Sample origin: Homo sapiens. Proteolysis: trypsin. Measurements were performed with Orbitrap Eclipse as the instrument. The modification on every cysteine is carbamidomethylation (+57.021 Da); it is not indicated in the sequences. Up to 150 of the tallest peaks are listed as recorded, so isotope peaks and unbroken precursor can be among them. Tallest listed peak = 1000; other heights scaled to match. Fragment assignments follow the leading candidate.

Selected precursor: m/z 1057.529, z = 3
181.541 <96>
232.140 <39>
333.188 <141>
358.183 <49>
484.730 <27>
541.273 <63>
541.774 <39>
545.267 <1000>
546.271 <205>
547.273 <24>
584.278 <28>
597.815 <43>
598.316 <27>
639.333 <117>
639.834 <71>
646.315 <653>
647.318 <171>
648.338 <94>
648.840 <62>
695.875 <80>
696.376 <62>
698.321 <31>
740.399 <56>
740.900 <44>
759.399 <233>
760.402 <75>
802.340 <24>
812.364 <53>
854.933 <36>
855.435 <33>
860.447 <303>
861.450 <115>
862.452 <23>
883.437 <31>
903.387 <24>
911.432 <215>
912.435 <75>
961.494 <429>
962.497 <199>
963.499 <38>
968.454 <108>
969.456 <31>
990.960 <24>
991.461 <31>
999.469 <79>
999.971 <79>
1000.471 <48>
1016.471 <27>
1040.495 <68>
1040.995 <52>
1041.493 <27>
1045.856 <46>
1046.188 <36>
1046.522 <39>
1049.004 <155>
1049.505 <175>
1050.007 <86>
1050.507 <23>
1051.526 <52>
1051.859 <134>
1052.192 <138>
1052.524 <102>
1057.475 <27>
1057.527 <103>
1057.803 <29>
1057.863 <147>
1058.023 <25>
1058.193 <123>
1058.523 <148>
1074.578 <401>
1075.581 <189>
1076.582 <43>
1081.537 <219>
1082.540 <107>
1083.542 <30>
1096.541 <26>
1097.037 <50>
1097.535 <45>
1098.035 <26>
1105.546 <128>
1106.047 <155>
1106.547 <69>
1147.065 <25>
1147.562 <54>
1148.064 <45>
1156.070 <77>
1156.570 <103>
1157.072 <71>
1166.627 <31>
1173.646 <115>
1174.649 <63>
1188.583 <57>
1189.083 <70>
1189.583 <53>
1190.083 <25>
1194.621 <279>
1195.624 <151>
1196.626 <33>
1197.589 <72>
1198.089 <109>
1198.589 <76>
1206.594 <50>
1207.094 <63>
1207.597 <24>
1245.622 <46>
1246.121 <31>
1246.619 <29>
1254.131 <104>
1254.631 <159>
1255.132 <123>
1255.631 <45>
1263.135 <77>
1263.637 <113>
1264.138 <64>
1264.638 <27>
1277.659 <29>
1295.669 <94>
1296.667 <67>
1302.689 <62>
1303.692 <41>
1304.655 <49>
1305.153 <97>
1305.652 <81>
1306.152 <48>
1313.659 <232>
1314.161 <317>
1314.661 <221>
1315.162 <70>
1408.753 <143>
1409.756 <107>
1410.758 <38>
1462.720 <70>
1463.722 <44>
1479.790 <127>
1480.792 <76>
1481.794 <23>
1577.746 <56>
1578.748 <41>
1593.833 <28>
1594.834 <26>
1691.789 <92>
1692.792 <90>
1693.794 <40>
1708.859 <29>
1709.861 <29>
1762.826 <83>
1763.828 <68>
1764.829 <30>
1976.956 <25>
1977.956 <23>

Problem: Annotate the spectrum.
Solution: 232.140 y2, 333.188 y3, 358.183 b3, 484.730 b9 2+, 541.273 b10 2+, 541.774 b10 2+ iso1, 545.267 y5, 546.271 y5 iso1, 547.273 y5 iso2, 584.278 b5, 597.815 b11 2+, 598.316 b11 2+ iso1, 639.333 b12-H2O 2+, 639.834 b12-H2O 2+ iso1, 646.315 y6, 647.318 y6 iso1, 648.338 b12 2+, 648.840 b12 2+ iso1, 695.875 b13-H2O 2+, 696.376 b13-H2O 2+ iso1, 698.321 b6, 740.399 b14 2+, 740.900 b14 2+ iso1, 759.399 y7, 760.402 y7 iso1, 812.364 b7, 854.933 b16 2+, 855.435 b16 2+ iso1, 860.447 y8, 861.450 y8 iso1, 862.452 y8 iso2, 883.437 a8, 911.432 b8, 912.435 b8 iso1, 961.494 y9, 962.497 y9 iso1, 963.499 y9 iso2, 968.454 b9, 969.456 b9 iso1, 990.960 b18-NH3 2+, 991.461 b18-NH3 2+ iso1, 999.469 b18 2+, 999.971 b18 2+ iso1, 1000.471 b18 2+ iso2, 1040.495 b19-NH3 2+, 1040.995 b19-NH3 2+ iso1, 1041.493 b19-NH3 2+ iso2, 1049.004 b19 2+, 1049.505 b19 2+ iso1, 1050.007 b19 2+ iso2, 1050.507 b19 2+ iso3, 1051.526 p-H2O 3+, 1051.859 p-NH3 3+, 1052.192 p-NH3 3+ iso1, 1052.524 p-NH3 3+ iso2, 1057.527 p 3+, 1057.863 p 3+ iso1, 1058.193 p 3+ iso2, 1058.523 p 3+ iso3, 1074.578 y10, 1075.581 y10 iso1, 1076.582 y10 iso2, 1081.537 b10, 1082.540 b10 iso1, 1083.542 b10 iso2, 1096.541 b20-H2O 2+, 1097.037 b20-NH3 2+, 1097.535 b20-NH3 2+ iso1, 1098.035 b20-NH3 2+ iso2, 1105.546 b20 2+, 1106.047 b20 2+ iso1, 1106.547 b20 2+ iso2, 1147.065 b21-H2O 2+, 1147.562 b21-NH3 2+, 1148.064 b21-NH3 2+ iso1, 1156.070 b21 2+, 1156.570 b21 2+ iso1, 1157.072 b21 2+ iso2, 1166.627 a11, 1173.646 y11, 1174.649 y11 iso1, 1194.621 b11, 1195.624 b11 iso1, 1196.626 b11 iso2, 1197.589 b22-H2O 2+, 1198.089 b22-H2O 2+ iso1, 1198.589 b22-H2O 2+ iso2, 1206.594 b22 2+, 1207.094 b22 2+ iso1, 1207.597 b22 2+ iso2, 1254.131 b23-H2O 2+, 1254.631 b23-H2O 2+ iso1, 1255.132 b23-H2O 2+ iso2, 1255.631 b23-H2O 2+ iso3, 1263.135 b23 2+, 1263.637 b23 2+ iso1, 1264.138 b23 2+ iso2, 1264.638 b23 2+ iso3, 1277.659 b12-H2O, 1295.669 b12, 1296.667 b12 iso1, 1302.689 y12, 1303.692 y12 iso1, 1304.655 b24-H2O 2+, 1305.153 b24-NH3 2+, 1305.652 b24-NH3 2+ iso1, 1306.152 b24-NH3 2+ iso2, 1313.659 b24 2+, 1314.161 b24 2+ iso1, 1314.661 b24 2+ iso2, 1315.162 b24 2+ iso3, 1408.753 b13, 1409.756 b13 iso1, 1410.758 b13 iso2, 1462.720 y13, 1463.722 y13 iso1, 1479.790 b14, 1480.792 b14 iso1, 1481.794 b14 iso2, 1577.746 y14, 1578.748 y14 iso1, 1593.833 b15, 1594.834 b15 iso1, 1691.789 y15, 1692.792 y15 iso1, 1693.794 y15 iso2, 1708.859 b16, 1709.861 b16 iso1, 1762.826 y16, 1763.828 y16 iso1, 1764.829 y16 iso2, 1976.956 y18, 1977.956 y18 iso1

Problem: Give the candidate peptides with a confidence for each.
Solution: RSNPENNVGLITLANDCEVLTTLTPDTGR 99%

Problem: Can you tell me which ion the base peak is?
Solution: m/z 545.267 corresponds to y5, i.e. the last 5 residues (PDTGR), charge 1+.